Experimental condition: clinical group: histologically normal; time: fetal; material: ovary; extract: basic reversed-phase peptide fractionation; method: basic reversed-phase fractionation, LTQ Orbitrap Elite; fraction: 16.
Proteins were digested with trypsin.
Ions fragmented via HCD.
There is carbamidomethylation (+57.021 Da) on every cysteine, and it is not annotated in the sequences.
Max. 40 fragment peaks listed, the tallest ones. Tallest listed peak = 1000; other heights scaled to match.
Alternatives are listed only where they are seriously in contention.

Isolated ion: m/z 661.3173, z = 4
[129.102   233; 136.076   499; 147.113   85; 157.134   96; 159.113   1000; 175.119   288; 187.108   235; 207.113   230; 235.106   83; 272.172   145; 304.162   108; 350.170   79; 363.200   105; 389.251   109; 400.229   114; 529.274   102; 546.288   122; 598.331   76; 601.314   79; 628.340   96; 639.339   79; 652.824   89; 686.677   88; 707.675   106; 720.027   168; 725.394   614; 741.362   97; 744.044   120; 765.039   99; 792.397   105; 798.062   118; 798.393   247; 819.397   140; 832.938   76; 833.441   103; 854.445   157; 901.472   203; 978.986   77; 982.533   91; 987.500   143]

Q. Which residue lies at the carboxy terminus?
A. It is arginine (R).

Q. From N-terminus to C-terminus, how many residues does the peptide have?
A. It contains 23 residues.

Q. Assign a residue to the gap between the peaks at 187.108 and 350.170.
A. Delta = 163.062; match: tyrosine (Y) (residue mass 163.063).

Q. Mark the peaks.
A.
y1 +R	175.12
y2 +P	272.17
y3 +Q	400.23
y4 +E	529.27
y5 +V	628.34
y6 +P	725.39
y6++	363.20
y7 +E	854.45
y8 +K	982.53
y14++	832.94
y15++ +H	901.47
y15+++	601.31
y17++ +GD	987.50
y18+++ +M[Oxidation]	707.68
y19+++ +T	741.36
y20+++ +A	765.04
y21+++ +Y	819.40
b2 +SV	187.11
b3 +Y	350.17
y17-NH3++	978.99
a2	159.11
int. YA-CO	207.11
int. YA	235.11
immonium Y	136.08
y14++ isotope	833.44

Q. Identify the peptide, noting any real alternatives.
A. SVYATM[Oxidation]GDHENRSPVKEPVEQPR 0.90

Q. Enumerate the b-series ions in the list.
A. b2 and b3.

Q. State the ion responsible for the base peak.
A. m/z 159.113 is labelled a2, which refers to the first 2 residues (SV), charge 1+, minus CO.

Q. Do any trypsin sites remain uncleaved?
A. 2 in total, after R12 and K16.